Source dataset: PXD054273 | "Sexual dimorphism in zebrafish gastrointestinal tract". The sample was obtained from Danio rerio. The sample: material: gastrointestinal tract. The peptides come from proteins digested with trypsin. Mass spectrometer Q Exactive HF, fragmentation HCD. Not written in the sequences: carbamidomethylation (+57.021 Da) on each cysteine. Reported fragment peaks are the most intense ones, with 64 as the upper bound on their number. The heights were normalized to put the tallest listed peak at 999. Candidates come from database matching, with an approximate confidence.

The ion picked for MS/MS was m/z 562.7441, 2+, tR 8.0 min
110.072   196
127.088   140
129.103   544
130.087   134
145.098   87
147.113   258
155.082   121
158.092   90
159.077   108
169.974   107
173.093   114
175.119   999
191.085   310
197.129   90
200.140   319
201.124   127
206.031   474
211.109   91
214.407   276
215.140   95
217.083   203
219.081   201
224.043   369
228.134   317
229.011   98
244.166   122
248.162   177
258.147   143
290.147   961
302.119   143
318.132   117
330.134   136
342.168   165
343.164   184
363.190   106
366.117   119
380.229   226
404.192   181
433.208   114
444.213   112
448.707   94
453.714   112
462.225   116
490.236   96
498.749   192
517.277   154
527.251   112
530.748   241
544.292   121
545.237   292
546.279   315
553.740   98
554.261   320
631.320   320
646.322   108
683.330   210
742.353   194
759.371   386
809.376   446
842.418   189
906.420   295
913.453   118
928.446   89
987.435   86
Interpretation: M[Oxidation]AM[Oxidation]QNLNDR 0.99
Theoretical neutral mass: 1123.4750 Da
Precursor error: -1.2 ppm
Matched intensity: 40%
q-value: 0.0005
Measured neutral mass: 1123.474 Da
Residues whose order the peaks leave open: M1-A2
Fragment matches:
110.072   196 n/a
127.088   140 n/a
129.103   544 n/a
130.087   134 n/a
145.098   87 n/a
147.113   258 n/a
155.082   121 b2-CH4SO
158.092   90 y1-NH3
159.077   108 n/a
169.974   107 n/a
173.093   114 n/a
175.119   999 y1
191.085   310 a2
197.129   90 n/a
200.140   319 n/a
201.124   127 n/a
206.031   474 n/a
211.109   91 n/a
214.407   276 n/a
215.140   95 n/a
217.083   203 n/a
219.081   201 b2
224.043   369 n/a
228.134   317 n/a
229.011   98 n/a
244.166   122 n/a
248.162   177 n/a
258.147   143 n/a
290.147   961 y2
302.119   143 b3-CH4SO
318.132   117 n/a
330.134   136 n/a
342.168   165 n/a
343.164   184 internal-LND
363.190   106 n/a
366.117   119 b3
380.229   226 n/a
404.192   181 y3
433.208   114 n/a
444.213   112 n/a
448.707   94 n/a
453.714   112 y7++
462.225   116 n/a
490.236   96 n/a
498.749   192 n/a
517.277   154 y4
527.251   112 n/a
530.748   241 precursor-CH4SO++
544.292   121 n/a
545.237   292 n/a
546.279   315 n/a
553.740   98 precursor-H2O++
554.261   320 n/a
631.320   320 y5
646.322   108 n/a
683.330   210 n/a
742.353   194 y6-NH3
759.371   386 y6
809.376   446 n/a
842.418   189 y7-CH4SO
906.420   295 y7
913.453   118 y8-CH4SO
928.446   89 n/a
987.435   86 n/a